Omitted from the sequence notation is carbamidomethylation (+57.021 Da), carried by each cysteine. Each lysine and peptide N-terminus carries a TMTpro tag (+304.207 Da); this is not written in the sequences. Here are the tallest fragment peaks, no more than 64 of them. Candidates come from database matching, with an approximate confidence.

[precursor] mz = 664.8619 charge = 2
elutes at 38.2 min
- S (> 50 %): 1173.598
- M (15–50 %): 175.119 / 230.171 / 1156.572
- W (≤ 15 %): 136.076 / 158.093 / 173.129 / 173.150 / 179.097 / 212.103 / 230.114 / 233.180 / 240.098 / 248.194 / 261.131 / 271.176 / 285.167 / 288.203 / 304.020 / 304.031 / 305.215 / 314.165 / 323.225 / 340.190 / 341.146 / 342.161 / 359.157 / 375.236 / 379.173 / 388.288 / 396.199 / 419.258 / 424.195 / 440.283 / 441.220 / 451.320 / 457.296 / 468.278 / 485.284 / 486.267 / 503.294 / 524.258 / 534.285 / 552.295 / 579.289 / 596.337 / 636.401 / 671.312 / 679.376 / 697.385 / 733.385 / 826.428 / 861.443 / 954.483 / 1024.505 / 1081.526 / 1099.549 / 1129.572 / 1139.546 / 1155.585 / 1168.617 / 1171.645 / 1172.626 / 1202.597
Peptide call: YQTEQSLR, 99%
PTMs: only the fixed ones
Elemental formula: C51[13C]7H94N14[15N]2O19
Precursor mass error: +2.7 ppm
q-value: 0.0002
Neutral mass: 1327.709 Da
Order not fixed by the main ion series: none
Ion assignments: 136.076 [imm. Y]; 158.093 [y(1)-NH3]; 175.119 [y(1)]; 271.176 [y(2)-NH3]; 288.203 [y(2)]; 305.215 [whole tag]; 341.146 [int. QTE-H2O]; 359.157 [int. QTE]; 375.236 [y(3)]; 440.283 [a(1)]; 468.278 [b(1)]; 485.284 [y(4)-H2O]; 486.267 [y(4)-NH3]; 503.294 [y(4)]; 596.337 [b(2)]; 679.376 [b(3)-H2O]; 697.385 [b(3)]; 733.385 [y(6)]; 826.428 [b(4)]; 861.443 [y(7)]; 954.483 [b(5)]

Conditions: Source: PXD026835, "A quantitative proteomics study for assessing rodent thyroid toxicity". The sample analysed here came from Rattus norvegicus. Conditions of this sample: strain: Wistar (RjHan:WI), male; material: liver; fraction: 1. The protein sample was treated with trypsin for digestion. MS instrument: Q Exactive HF | fragmentation: HCD.